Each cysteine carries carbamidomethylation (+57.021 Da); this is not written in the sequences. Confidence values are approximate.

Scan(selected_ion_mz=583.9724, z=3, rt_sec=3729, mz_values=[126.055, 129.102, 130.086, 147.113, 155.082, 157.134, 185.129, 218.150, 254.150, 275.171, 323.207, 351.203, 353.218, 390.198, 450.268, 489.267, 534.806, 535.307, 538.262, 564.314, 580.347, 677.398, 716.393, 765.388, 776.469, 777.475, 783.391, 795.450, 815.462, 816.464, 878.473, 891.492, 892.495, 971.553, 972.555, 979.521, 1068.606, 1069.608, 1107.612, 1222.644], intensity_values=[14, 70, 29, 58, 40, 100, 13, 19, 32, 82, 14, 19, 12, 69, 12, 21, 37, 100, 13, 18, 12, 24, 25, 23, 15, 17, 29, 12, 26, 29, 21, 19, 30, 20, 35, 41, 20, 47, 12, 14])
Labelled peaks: 157.134 -> a2, 185.129 -> b2, 538.262 -> y4, 765.388 -> y6, 783.391 -> y13++, 878.473 -> y7, 979.521 -> y8, 1107.612 -> y9, 1222.644 -> y10
Plausible peptides: {"AIDDIDKTINLFSER": 0.99}
Modified residues: none; Intensity explained: 21%; Observed mass: 1748.895 Da

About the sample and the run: Conditions of this sample: organism: Metallosphaera javensis; material: whole cells; treatment: none (host monoculture). The digesting enzyme was trypsin. Mass spectrometer: Orbitrap Exploris 480. Fragmentation method: HCD.